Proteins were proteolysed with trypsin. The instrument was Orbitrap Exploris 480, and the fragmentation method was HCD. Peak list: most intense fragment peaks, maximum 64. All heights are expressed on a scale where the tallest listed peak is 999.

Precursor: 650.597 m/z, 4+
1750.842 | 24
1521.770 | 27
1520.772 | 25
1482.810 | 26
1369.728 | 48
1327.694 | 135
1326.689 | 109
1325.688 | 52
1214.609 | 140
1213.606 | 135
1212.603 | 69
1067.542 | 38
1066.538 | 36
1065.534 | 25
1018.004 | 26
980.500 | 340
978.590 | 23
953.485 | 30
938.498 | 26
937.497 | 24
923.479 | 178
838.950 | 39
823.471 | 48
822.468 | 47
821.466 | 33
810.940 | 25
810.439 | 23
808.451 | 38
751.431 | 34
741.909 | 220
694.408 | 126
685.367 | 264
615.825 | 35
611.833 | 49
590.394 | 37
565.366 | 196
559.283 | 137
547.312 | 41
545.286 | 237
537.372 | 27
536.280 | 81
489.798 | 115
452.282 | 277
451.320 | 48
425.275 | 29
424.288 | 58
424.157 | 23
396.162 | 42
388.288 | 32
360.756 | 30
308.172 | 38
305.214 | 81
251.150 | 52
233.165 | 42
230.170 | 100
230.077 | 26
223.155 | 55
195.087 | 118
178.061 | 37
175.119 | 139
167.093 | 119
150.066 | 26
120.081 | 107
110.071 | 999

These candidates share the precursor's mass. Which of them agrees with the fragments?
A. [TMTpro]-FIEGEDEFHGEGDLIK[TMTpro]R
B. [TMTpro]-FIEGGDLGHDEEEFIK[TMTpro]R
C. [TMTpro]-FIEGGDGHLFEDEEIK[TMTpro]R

Option C, [TMTpro]-FIEGGDGHLFEDEEIK[TMTpro]R. b and y ions matched: 8 for A, 14 for B and 24 for C.

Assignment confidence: 0.99
Fragment annotation: 110.07: imm H, 120.08: imm F, 167.09: int. GH-CO, 175.12: y1+, 195.09: int. GH, 223.16: int. HL-CO, 230.08: int. GGD, 251.15: int. HL, 305.21: cleaved tag, 308.17: int. GHL, 360.76: y3++, 424.29: a1+, 425.28: y4++, 452.28: b1+, 489.80: y5++, 537.37: a2+, 547.31: y6++, 559.28: b8++, 565.37: b2+, 590.39: y2-NH3+, 611.83: y7++, 615.83: b9++, 685.37: y8++, 694.41: b3+, 741.91: y9++, 751.43: b4+, 808.45: b5+, 810.44: y10++, 810.94: y10++ isotope, 838.95: y11++, 923.48: b6+, 953.49: y14++, 978.59: y5+, 980.50: b7+, 1018.00: y15++, 1065.53: y16-H2O++, 1369.73: y8+, 1482.81: y9+